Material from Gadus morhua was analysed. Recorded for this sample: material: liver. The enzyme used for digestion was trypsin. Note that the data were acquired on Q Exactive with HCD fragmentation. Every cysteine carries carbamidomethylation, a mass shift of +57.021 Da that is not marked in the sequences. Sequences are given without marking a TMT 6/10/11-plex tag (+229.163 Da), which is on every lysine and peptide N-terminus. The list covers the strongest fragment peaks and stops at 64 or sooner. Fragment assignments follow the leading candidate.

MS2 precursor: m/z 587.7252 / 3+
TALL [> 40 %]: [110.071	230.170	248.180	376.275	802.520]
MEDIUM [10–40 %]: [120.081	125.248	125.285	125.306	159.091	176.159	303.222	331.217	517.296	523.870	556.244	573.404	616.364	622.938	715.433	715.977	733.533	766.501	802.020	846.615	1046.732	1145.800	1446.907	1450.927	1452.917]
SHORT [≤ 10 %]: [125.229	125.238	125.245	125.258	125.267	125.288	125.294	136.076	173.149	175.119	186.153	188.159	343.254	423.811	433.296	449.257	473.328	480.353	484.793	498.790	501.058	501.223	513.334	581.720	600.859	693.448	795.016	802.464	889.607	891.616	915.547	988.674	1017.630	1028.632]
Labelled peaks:
- y1+ +K, 376.275
- y2+ +K, 733.533
- y3+ +L, 846.615
- y3++, 423.811
- y4++ +L, 480.353
- y5+ +S, 1046.732
- y5++, 523.870
- y6+ +V, 1145.800
- y6++, 573.404
- y7++ +V, 622.938
- y8++ +W, 715.977
- b1+ +T, 331.217
- b2+ +W, 517.296
- b3+ +V, 616.364
- b4+ +V, 715.433
- b5+ +S, 802.464
- b6+ +L, 915.547
- b7+ +L, 1028.632
- b8++ +K, 693.448
- a1+, 303.222
- precursor-H2O+++, 581.720
- immonium W, 159.091
- tag ion, 230.170
First choice: TWVVSLLKK
How sure: almost certain, 99%
Other contenders: none close
Calculated mass: 1760.1533 Da; Backbone bonds with an ion: 8 of 8; Protein: Glycine N-methyltransferase (gnmt, A0A8C4ZDK1); Residues: 48-56; Neutral mass: 1760.154 Da